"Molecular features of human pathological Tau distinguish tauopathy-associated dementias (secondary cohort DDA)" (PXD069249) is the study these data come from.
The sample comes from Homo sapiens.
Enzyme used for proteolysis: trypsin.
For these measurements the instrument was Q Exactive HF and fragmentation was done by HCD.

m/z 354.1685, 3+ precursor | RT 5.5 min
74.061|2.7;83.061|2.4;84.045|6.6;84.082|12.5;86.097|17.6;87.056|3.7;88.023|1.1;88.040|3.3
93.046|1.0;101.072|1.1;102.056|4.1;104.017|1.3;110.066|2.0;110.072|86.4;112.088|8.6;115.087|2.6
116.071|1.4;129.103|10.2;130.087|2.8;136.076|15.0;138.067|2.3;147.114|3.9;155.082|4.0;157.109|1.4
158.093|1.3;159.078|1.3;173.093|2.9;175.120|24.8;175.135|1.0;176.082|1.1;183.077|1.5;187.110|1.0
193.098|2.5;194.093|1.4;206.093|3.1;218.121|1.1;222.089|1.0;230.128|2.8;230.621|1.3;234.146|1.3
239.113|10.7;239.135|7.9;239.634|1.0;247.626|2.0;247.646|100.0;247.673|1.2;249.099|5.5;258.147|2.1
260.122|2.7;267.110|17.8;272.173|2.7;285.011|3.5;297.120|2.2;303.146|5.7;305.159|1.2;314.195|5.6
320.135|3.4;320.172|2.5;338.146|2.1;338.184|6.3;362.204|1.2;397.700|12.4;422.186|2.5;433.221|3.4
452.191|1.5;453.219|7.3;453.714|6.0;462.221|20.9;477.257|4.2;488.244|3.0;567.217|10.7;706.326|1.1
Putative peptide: HEANDYRR
Probability: 99%
Cleavages seen: 6 of 7 | Protein: Glial fibrillary acidic protein (GFAP, P14136) | Observed mass: 1059.484 Da | Residues the ladder does not order: Y6-R7
Identified fragments: imm. E-H2O (84.045), imm. N (87.056), imm. D (88.040), imm. E (102.056), imm. H (110.072), imm. R-NH3 (112.088), imm. Y (136.076), y1-H2O (157.109), y1-NH3 (158.093), y1 (175.120), a2 (239.113), y3-NH3²⁺ (239.135), y3²⁺ (247.646), b2-H2O (249.099), b2 (267.110), y4²⁺ (305.159), y2-NH3 (314.195), b3-H2O (320.135), int. YR (320.172), b3 (338.146), y6²⁺ (397.700), b4 (452.191), y7-H2O²⁺ (453.219), y7²⁺ (462.221), y3-NH3 (477.257), b5 (567.217), y5-NH3 (706.326)